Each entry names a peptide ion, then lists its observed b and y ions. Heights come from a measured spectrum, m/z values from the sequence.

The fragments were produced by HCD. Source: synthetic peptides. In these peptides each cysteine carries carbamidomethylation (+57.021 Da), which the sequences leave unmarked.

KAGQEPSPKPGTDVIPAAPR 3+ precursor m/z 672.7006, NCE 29
175.12 : 60 (y1)
200.14 : 40 (b2)
256.15 : 100 (y5²⁺)
257.16 : 20 (b3)
272.17 : 30 (y2)
343.21 : 20 (y3)
385.22 : 30 (b4)
398.20 : 20 (b8²⁺)
414.25 : 30 (y4)
462.25 : 20 (b9²⁺)
510.78 : 50 (b10²⁺)
511.30 : 999 (y5)
514.26 : 220 (b5)
539.29 : 30 (b11²⁺)
547.30 : 400 (y11²⁺)
589.81 : 20 (b12²⁺)
624.38 : 220 (y6)
647.33 : 150 (b13²⁺)
659.88 : 90 (y13²⁺)
696.86 : 140 (b14²⁺)
698.35 : 290 (b7)
703.39 : 40 (y14²⁺)
723.45 : 170 (y7)
751.92 : 310 (y15²⁺)
753.40 : 200 (b15²⁺)
795.40 : 20 (b8)
816.44 : 50 (y16²⁺)
837.45 : 10 (b17²⁺)
838.48 : 100 (y8)
872.97 : 20 (b18²⁺)
880.47 : 30 (y17²⁺)
908.98 : 210 (y18²⁺)
923.49 : 300 (b9)
939.53 : 60 (y9)
944.50 : 250 (y19²⁺)
996.55 : 110 (y10)
1093.60 : 440 (y11)
1318.75 : 10 (y13)

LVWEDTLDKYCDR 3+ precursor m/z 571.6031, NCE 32
175.12 : 170 (y1)
213.16 : 190 (b2)
290.15 : 20 (y2)
371.17 : 30 (y5²⁺)
428.68 : 40 (y6²⁺)
450.18 : 100 (y3)
485.23 : 40 (y7²⁺)
535.75 : 150 (y8²⁺)
593.26 : 300 (y9²⁺)
613.24 : 240 (y4)
657.79 : 340 (y10²⁺)
741.33 : 200 (y5)
750.82 : 999 (y11²⁺)
800.36 : 140 (y12²⁺)
856.36 : 230 (y6)
969.45 : 100 (y7)
1070.49 : 90 (y8)
1185.52 : 180 (y9)
1314.56 : 80 (y10)

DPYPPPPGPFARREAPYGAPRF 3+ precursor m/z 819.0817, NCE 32
166.09 : 34 (y1)
213.09 : 344 (b2)
376.15 : 172 (b3)
473.20 : 103 (b4)
807.41 : 69 (y7)
846.44 : 69 (y15²⁺)
878.45 : 69 (y8)
894.97 : 172 (y16²⁺)
943.49 : 586 (y17²⁺)
992.02 : 930 (y18²⁺)
1007.49 : 34 (y9)
1040.55 : 999 (y19²⁺)
1122.08 : 69 (y20²⁺)